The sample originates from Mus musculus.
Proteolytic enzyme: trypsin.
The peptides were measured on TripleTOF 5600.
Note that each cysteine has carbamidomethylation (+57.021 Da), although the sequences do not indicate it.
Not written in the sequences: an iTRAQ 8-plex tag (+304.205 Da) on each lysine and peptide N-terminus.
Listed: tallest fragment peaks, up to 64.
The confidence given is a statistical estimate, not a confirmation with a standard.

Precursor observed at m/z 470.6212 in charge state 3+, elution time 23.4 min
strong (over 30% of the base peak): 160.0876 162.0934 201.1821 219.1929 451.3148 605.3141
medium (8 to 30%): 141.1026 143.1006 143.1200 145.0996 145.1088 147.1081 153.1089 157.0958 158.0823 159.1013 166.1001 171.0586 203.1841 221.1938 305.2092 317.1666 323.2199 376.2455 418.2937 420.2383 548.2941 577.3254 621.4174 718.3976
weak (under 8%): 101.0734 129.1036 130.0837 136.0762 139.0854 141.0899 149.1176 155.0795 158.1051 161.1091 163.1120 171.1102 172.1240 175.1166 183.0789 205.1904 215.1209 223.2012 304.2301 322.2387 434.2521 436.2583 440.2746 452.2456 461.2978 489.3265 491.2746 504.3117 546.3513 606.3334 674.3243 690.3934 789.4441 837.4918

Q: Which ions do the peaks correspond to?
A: 305.2092 intact tag; 420.2383 b1; 451.3148 y1; 491.2746 b2; 548.2941 b3; 605.3141 b4; 621.4174 y3; 718.3976 b5; 789.4441 b6

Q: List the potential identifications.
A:
  DAGGIAGLK, 0.99

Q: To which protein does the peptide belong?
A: Amino acid transporter heavy chain SLC3A2 (Slc3a2, P10852), residues 130 to 138.